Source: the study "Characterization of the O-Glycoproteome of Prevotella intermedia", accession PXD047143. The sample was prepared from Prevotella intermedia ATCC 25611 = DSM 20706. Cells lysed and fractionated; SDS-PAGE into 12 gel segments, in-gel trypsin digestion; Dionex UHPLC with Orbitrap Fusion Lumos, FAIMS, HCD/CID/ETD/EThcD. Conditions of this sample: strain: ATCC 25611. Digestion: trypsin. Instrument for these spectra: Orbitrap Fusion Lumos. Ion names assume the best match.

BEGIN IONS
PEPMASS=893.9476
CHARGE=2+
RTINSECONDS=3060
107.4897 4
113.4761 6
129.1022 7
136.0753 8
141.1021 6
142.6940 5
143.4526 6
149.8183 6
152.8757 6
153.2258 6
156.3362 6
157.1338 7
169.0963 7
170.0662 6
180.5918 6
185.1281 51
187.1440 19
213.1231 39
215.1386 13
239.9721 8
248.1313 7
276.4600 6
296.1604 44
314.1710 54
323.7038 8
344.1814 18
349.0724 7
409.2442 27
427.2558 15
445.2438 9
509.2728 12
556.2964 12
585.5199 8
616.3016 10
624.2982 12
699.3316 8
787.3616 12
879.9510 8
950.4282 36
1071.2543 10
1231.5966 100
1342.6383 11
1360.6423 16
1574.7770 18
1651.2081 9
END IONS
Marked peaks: 509.2728 -> y4, 624.2982 -> y5 +D, 787.3616 -> y6 +Y, 950.4282 -> y7 +Y, 1231.5966 -> y10 +PAI, 616.3016 -> y10^2+, 1360.6423 -> y11 +E, 1574.7770 -> y13 +TI, 213.1231 -> b2 +[Delta:H(2)C(2)]-SV, 314.1710 -> b3 +T, 427.2558 -> b4 +I, 556.2964 -> b5 +E, 129.1022 -> y1-18, 1342.6383 -> y11-18, 296.1604 -> b3-18, 409.2442 -> b4-18, 185.1281 -> a2, 141.1021 -> int. PA-28, 169.0963 -> int. PA, 187.1440 -> int. TI-28, 215.1386 -> int. TI, 344.1814 -> int. TIE, 445.2438 -> int. PAIY, 136.0753 -> imm(Y)
Likeliest peptide: [Delta:H(2)C(2)]-SVTIEPAIYYDQSFK
Probability: 80%